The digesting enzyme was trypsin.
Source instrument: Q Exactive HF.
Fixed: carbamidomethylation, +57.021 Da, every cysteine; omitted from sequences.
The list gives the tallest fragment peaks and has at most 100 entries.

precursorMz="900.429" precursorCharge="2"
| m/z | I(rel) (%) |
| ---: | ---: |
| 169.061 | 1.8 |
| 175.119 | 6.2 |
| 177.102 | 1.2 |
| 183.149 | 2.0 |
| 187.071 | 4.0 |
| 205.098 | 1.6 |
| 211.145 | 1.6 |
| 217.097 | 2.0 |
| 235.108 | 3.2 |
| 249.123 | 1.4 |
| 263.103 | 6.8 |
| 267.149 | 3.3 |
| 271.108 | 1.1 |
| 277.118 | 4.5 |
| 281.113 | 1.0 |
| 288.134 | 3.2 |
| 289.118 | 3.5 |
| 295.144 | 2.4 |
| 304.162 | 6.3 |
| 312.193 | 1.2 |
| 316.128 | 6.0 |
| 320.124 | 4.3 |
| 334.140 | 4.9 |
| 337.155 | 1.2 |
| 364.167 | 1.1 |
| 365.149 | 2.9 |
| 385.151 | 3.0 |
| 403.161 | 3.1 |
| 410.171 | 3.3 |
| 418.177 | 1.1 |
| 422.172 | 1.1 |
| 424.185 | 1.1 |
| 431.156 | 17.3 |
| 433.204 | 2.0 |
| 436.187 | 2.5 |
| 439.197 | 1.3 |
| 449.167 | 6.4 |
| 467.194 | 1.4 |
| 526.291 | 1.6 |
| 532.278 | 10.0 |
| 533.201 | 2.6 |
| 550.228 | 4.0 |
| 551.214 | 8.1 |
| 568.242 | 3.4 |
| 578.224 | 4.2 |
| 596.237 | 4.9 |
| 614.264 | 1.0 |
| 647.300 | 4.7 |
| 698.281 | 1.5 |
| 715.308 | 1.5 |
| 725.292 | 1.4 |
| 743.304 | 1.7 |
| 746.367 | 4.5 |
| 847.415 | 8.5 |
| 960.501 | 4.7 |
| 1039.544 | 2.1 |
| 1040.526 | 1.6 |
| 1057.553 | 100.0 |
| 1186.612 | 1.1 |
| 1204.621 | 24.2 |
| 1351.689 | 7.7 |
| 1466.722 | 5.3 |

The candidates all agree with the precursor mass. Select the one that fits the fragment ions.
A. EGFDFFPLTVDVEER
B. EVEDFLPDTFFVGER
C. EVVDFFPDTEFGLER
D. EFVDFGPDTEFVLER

A, namely EGFDFFPLTVDVEER. Count of matched b and y ions: 17 for A, 2 for B, 2 for C and 3 for D.

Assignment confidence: confident, 99%
Peak assignments: 175.119 y1, 304.162 y2, 433.204 y3, 532.278 y4, 647.300 y5, 746.367 y6, 847.415 y7, 960.501 y8, 1057.553 y9, 1204.621 y10, 1351.689 y11, 1466.722 y12, 187.071 b2, 334.140 b3, 449.167 b4, 596.237 b5, 743.304 b6, 1039.544 y9-H2O, 1040.526 y9-NH3, 1186.612 y10-H2O, 169.061 b2-H2O, 316.128 b3-H2O, 431.156 b4-H2O, 578.224 b5-H2O, 725.292 b6-H2O, 568.242 a5, 715.308 a6, 177.102 internal GF-CO, 183.149 internal PL-CO, 205.098 internal GF, 211.145 internal PL, 235.108 internal FD-CO, 263.103 internal FD, 267.149 internal FF-CO, 295.144 internal FF, 312.193 internal PLT, 320.124 internal GFD, 410.171 internal FDF, 467.194 internal GFDF, 526.291 internal PLTVD